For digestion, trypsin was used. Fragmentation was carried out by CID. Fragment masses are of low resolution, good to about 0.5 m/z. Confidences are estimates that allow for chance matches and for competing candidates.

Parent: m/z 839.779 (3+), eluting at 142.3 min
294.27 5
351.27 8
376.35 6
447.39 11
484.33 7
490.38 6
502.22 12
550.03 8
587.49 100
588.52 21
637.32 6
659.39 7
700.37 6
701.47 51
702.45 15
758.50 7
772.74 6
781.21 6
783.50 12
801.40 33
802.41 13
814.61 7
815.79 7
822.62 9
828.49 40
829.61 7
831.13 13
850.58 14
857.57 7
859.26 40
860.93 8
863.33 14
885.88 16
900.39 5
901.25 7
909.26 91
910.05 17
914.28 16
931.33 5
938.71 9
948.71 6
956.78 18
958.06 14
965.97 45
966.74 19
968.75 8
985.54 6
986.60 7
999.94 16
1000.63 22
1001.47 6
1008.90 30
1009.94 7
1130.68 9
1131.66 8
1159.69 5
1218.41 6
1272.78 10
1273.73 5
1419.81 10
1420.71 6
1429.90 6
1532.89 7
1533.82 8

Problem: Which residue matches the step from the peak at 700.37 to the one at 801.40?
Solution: The observed gap, 101.03, agrees with the residue mass of threonine (T), 101.05.

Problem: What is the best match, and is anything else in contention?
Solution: VEGSEPTTPFNLFIGNLNPNK[TMT6plex]
Posterior probability: 99%

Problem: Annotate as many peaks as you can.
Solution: 294.27 [y(3)^2]; 351.27 [y(4)^2]; 376.35 [y(1)]; 484.33 [b(5)-18]; 490.38 [y(2)]; 502.22 [b(5)]; 550.03 [y(8)^2]; 587.49 [y(3)]; 588.52 [y(3) M+1]; 700.37 [b(7)]; 701.47 [y(4)]; 702.45 [y(4) M+1]; 783.50 [b(8)-18]; 801.40 [b(8)]; 802.41 [b(8) M+1]; 814.61 [y(5)]; 859.26 [y(13)^2]; 909.26 [b(17)^2]; 965.97 [b(18)^2]; 985.54 [y(7)]; 999.94 [y(16)-18^2 or y(16)-17^2]; 1008.90 [y(16)^2]; 1159.69 [b(11)]; 1272.78 [b(12)]; 1273.73 [b(12) M+1]; 1419.81 [b(13)]; 1420.71 [b(13) M+1]; 1532.89 [b(14)]; 1533.82 [b(14) M+1]

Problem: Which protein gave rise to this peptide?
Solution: Nucleolin (Ncl, P09405), residues 300 to 320.

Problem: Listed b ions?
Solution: b5, b7, b8, b11, b12, b13, b14, b17 and b18.

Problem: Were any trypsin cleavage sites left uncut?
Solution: None.